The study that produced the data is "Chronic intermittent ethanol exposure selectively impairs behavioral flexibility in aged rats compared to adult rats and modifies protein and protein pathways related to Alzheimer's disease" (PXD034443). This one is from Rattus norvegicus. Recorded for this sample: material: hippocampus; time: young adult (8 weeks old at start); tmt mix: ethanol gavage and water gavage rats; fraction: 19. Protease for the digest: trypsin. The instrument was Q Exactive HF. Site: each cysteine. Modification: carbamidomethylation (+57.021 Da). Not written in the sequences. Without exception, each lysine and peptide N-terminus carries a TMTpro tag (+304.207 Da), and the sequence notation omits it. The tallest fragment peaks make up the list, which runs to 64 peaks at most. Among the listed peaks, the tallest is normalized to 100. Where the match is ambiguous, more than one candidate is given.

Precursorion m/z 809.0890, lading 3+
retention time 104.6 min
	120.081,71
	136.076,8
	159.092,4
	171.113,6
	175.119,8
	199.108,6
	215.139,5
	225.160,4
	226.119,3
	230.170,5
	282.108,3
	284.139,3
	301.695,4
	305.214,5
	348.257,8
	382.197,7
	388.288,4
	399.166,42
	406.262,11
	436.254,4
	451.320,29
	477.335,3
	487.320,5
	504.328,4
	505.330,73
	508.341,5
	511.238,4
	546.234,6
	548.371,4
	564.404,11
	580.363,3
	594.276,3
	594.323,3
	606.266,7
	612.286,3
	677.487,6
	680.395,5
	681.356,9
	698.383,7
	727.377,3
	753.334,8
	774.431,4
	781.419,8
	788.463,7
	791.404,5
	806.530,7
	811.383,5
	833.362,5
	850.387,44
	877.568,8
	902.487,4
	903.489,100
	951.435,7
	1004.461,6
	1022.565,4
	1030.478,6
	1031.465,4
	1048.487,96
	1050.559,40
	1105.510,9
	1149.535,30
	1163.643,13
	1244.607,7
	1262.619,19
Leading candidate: TVPWDFLLTPTPFGNMER
Confidence: 0.99
Precursor mass error: -0.9 ppm; Explained intensity: 76%; Protein's organism: Rattus norvegicus; Measured neutral mass: 2424.245 Da; Order taken from the database: P3-W4, G14-E17
What each peak is: Imm-F = 120.08 | Imm-W = 159.09 | int. TP-CO = 171.11 | y1 = 175.12 | int. TP = 199.11 | int. LT = 215.14 | int. PW = 284.14 | whole tag = 305.21 | int. PWD = 399.17 | b1 = 406.26 | a2 = 477.34 | b2-H2O = 487.32 | b2 = 505.33 | int. PWDF = 546.23 | y5 = 606.27 | y6 = 753.33 | b4 = 788.46 | y7-NH3 = 833.36 | y7 = 850.39 | b5 = 903.49 | y8 = 951.44 | a6 = 1022.57 | y9-H2O = 1030.48 | y9-NH3 = 1031.47 | y9 = 1048.49 | b6 = 1050.56 | y10 = 1149.54 | b7 = 1163.64 | y11-H2O = 1244.61 | y11 = 1262.62